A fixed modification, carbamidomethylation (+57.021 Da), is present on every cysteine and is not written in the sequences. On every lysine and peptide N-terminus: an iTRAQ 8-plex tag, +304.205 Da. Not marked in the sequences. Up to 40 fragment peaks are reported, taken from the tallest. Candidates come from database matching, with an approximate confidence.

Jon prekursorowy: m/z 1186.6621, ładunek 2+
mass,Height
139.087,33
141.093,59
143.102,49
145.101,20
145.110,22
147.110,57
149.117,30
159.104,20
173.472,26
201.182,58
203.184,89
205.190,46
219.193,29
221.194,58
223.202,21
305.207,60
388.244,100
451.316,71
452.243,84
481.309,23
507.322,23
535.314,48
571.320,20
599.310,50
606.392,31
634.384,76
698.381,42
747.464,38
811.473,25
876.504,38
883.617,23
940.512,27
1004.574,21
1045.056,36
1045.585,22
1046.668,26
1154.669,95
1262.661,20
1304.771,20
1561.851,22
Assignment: M[Oxidation]FVLEQEEYKK (very strong)
Mods: oxidation on M1; Elemental formula: C87[13C]21H174N23[15N]3O30S; Calculated monoisotopic mass: 2371.3225 Da; Matched intensity: 43%; Bond coverage: 9 of 10; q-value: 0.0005; Observed mass: 2371.310 Da; Termini: one end was not made by the enzyme
Peak annotations:
- 451.32: y1
- 452.24: b1
- 535.31: b2-CH4SO
- 571.32: a2
- 599.31: b2
- 634.38: b3-CH4SO
- 698.38: b3
- 747.46: b4-CH4SO
- 811.47: b4
- 876.50: b5-CH4SO
- 883.62: y2
- 940.51: b5
- 1046.67: y3
- 1154.67: prec-CH4SO 2+
- 1304.77: y5
- 1561.85: y7

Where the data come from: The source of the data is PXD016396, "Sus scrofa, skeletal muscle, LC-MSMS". Species sampled: Sus scrofa domesticus. Protease for the digest: trypsin. Instrument: Orbitrap Fusion; fragmentation: HCD.